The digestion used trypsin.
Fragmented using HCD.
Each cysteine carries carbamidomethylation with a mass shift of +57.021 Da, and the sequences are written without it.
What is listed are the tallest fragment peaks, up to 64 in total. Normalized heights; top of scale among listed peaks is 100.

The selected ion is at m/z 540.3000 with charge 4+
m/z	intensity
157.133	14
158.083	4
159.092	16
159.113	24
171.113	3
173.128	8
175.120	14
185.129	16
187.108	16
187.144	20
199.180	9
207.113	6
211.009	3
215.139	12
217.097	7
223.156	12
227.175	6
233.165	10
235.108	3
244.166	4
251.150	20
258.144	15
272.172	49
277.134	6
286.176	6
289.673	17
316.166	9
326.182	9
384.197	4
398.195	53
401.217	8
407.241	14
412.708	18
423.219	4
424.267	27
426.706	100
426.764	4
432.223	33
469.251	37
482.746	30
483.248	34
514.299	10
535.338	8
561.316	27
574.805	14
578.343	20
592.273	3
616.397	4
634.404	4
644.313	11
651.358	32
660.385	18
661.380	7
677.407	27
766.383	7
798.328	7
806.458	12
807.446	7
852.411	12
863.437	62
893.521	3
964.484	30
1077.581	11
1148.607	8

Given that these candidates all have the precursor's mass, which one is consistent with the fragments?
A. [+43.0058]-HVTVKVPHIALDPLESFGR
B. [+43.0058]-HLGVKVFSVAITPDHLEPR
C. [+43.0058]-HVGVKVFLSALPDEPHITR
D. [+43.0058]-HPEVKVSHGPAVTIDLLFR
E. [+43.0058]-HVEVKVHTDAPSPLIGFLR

B, which is [+43.0058]-HLGVKVFSVAITPDHLEPR.

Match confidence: probable
Also possible: HLGVK[+43.0058]VFSVAITPDHLEPR - unlikely
Matched peaks, assuming the first:
157.13  internal-AI-CO
159.11  internal-SV-CO
171.11  internal-LG
175.12  y1
185.13  internal-AI
187.11  internal-SV
187.14  internal-IT-CO
207.11  internal-FS-CO
215.14  internal-IT
217.10  internal-FS-H2O
223.16  internal-HL-CO
235.11  internal-FS
251.15  internal-HL
258.14  internal-SVA
272.17  y2
286.18  internal-AIT
289.67  b5^2+
326.18  y5^2+
401.22  y3
423.22  y7-H2O^2+
432.22  y7^2+
482.75  y8^2+
483.25  y8^2+ isotope
514.30  y4
561.32  b5-NH3
574.81  y10^2+
578.34  b5
592.27  internal-PDHLE
651.36  y5
660.39  b6-NH3
677.41  b6
766.38  y6
807.45  b7-NH3
863.44  y7
964.48  y8
1148.61  y10